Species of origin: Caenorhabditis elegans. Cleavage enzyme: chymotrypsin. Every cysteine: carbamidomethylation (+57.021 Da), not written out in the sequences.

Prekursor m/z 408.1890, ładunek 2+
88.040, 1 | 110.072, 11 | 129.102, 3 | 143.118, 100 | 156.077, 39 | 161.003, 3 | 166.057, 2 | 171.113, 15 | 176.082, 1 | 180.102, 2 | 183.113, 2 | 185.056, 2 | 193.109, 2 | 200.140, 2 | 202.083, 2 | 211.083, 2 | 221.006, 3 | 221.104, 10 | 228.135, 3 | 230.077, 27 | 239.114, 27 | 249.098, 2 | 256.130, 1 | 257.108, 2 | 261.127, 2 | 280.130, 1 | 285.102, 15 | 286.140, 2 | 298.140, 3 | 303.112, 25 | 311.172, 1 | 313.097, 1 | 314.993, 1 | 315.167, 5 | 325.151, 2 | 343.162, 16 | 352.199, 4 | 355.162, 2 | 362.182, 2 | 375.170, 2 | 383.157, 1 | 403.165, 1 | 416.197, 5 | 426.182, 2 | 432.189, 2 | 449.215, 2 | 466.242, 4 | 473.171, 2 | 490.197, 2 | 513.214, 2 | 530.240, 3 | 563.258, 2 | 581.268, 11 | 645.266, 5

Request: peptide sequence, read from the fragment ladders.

The precursor is at m/z 408.1890, its charge is 2+, and its neutral mass is 814.363 Da.

With water plus a proton (19.018) as the starting point, the y ladder from the C-terminus reads:
y1 156.077: +137.059 = H
y2 303.112: +147.035 = M(+15.99)
y3 416.197: +113.085 = L/I
y4 530.240: +114.043 = N
y5 645.266: +115.026 = D
Remainder from the last y ion to MH+: 170.10 = a gap that could be A + V, or G + L/I

b series from the N-terminal end, starting value H+ (1.007):
b2 171.113: +170.106 = a gap that could be A + V, or G + L/I
b3 286.140: +115.027 = D

The steps fix <gap 170.106>DNLM[Oxidation]H, where a mass stands for residues that they leave open. Read L as L or I.

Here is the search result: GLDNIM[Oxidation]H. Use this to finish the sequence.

GL accounts for the 170.106 gap (calc. 170.106).
Whole peptide: calculated 814.364 Da, measured 814.363.

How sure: very high, 99%
Fragment assignments:
88.040 → imm. D
110.072 → imm. H
143.118 → a(2)
156.077 → y(1)
171.113 → b(2)
200.140 → internal-NI-CO
202.083 → internal-DN-CO
228.135 → internal-NI
230.077 → internal-DN
239.114 → y(2)-CH4SO
257.108 → y(4)-NH3++
261.127 → internal-IM[Oxidation]
285.102 → y(2)-H2O
286.140 → b(3)
303.112 → y(2)
343.162 → internal-LDN
352.199 → y(3)-CH4SO
375.170 → internal-NIM[Oxidation]
383.157 → b(4)-NH3
416.197 → y(3)
466.242 → y(4)-CH4SO
490.197 → internal-DNIM[Oxidation]
513.214 → y(4)-NH3
530.240 → y(4)
581.268 → y(5)-CH4SO
645.266 → y(5)